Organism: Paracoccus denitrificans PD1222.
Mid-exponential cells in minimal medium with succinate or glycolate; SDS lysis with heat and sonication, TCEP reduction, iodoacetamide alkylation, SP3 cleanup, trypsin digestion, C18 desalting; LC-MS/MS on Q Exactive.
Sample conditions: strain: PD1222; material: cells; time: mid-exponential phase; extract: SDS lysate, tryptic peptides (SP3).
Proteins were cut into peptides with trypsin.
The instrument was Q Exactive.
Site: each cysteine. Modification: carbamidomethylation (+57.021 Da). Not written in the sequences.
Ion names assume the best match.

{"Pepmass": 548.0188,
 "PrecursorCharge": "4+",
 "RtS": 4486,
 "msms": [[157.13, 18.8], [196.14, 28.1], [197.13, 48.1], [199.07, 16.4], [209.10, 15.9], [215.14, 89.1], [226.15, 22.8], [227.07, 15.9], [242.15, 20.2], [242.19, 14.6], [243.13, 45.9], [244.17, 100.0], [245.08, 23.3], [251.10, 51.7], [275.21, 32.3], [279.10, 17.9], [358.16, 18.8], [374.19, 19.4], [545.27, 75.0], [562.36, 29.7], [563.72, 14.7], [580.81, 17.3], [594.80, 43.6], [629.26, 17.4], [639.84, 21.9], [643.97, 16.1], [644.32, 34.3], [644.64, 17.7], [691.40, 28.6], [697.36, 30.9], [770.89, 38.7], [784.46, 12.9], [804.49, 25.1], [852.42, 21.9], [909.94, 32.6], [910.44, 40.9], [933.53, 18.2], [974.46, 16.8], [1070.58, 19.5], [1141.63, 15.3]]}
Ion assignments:
242.15	b3+
275.21	y2+
358.16	int LED
562.36	y5+
639.84	y11++
691.40	y6+
697.36	y12++
770.89	y13++
804.49	y7+
852.42	y14++
909.94	y15++
910.44	y15++ iso1
933.53	y8+
974.46	y16++
1070.58	y9+
1141.63	y10+
Likeliest peptide: GALEDYFDHAHELESSLKK [very strong, 99%]
PTMs: none
Calculated mass: 2188.0437 Da
Matched intensity: 35%
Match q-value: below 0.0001
Observed mass: 2188.046 Da